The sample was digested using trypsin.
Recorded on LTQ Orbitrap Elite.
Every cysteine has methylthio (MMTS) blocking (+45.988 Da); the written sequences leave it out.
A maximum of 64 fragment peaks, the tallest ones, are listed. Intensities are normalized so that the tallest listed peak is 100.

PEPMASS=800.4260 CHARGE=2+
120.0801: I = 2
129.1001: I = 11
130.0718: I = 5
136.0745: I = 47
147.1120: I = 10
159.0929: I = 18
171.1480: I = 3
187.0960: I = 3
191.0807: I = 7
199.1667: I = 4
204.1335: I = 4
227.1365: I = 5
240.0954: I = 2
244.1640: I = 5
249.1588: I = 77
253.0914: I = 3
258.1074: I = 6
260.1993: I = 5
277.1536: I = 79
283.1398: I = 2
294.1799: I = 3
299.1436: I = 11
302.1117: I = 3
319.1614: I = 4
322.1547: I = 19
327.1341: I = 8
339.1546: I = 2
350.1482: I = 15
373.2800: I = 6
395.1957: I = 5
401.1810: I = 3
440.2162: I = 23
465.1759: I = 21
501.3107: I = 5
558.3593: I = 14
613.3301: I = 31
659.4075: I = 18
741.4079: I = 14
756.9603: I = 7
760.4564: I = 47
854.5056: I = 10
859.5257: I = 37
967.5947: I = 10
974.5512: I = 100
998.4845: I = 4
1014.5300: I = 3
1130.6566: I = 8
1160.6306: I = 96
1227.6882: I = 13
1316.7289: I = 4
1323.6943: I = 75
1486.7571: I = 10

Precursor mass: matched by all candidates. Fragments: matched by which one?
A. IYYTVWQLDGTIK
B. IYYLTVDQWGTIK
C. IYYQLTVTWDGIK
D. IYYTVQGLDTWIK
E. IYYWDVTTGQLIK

E, which is IYYWDVTTGQLIK. Matched b and y ions: 7 for A, 7 for B, 7 for C, 7 for D and 13 for E.

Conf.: near certain, 99%
Annotation: 136.0745 immonium Y, 147.1120 y1, 159.0929 immonium W, 249.1588 a2, 260.1993 y2, 277.1536 b2, 302.1117 internal-WD, 322.1547 internal-YW-CO, 327.1341 internal-YY, 350.1482 internal-YW, 373.2800 y3, 401.1810 internal-WDV, 440.2162 b3, 465.1759 internal-YWD, 558.3593 y5, 659.4075 y6, 760.4564 y7, 859.5257 y8, 974.5512 y9, 1160.6306 y10, 1323.6943 y11, 1486.7571 y12